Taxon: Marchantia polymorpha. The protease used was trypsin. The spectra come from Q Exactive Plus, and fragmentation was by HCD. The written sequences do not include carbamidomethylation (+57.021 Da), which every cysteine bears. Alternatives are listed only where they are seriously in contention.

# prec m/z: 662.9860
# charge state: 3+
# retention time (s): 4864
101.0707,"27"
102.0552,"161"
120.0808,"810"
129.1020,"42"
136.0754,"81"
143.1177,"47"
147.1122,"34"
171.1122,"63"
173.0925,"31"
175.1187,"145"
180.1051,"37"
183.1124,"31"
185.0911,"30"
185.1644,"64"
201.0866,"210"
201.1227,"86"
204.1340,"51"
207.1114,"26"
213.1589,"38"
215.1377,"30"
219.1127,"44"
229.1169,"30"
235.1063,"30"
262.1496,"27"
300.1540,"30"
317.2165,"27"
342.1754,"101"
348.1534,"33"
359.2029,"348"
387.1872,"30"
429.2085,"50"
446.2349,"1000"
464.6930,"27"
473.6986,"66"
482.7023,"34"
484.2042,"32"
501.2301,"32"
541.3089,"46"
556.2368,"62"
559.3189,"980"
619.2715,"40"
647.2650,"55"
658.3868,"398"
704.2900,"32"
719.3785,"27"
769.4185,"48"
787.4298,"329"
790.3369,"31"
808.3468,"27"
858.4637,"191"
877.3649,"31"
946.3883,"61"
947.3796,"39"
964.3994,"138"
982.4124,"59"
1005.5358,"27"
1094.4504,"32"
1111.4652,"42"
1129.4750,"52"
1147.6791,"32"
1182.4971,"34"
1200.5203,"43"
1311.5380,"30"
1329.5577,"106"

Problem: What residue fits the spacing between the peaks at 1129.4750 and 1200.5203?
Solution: The observed gap, 71.0453, agrees with the residue mass of alanine (A), 71.0371.

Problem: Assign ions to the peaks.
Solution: imm. E (102.0552), imm. F (120.0808), imm. Y (136.0754), a_2 (143.1177), b_2 (171.1122), internal-AE-CO (173.0925), y_1 (175.1187), y_3²⁺ (180.1051), internal-LS-H2O (183.1124), internal-SP (185.0911), internal-VL-CO (185.1644), internal-AE (201.0866), internal-LS (201.1227), internal-SF-CO (207.1114), internal-VL (213.1589), internal-FA (219.1127), internal-EV (229.1169), internal-SF (235.1063), y_2 (262.1496), internal-AEV (300.1540), y_3-NH3 (342.1754), internal-FAE (348.1534), y_3 (359.2029), b_4 (387.1872), y_4-NH3 (429.2085), y_4 (446.2349), b_5-NH3 (484.2042), b_5 (501.2301), y_5-H2O (541.3089), y_5 (559.3189), b_6-NH3 (647.2650), y_6 (658.3868), b_7-NH3 (704.2900), y_7-H2O (769.4185), y_7 (787.4298), b_8-H2O (790.3369), b_8 (808.3468), y_8 (858.4637), b_9-H2O (877.3649), b_10-H2O (964.3994), b_10 (982.4124), y_9 (1005.5358), b_11-H2O (1111.4652), b_11 (1129.4750), b_12-H2O (1182.4971), b_12 (1200.5203), b_13-H2O (1311.5380), b_13 (1329.5577)

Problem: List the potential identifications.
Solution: LGTDNYGSSSFAEVLSPSR
How sure: near certain, 99%
Runners-up: none in contention

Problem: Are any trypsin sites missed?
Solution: Missed sites: 0.

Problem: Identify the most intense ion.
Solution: The m/z 446.2349 peak is y_4, meaning the last 4 residues (SPSR), charge 1+.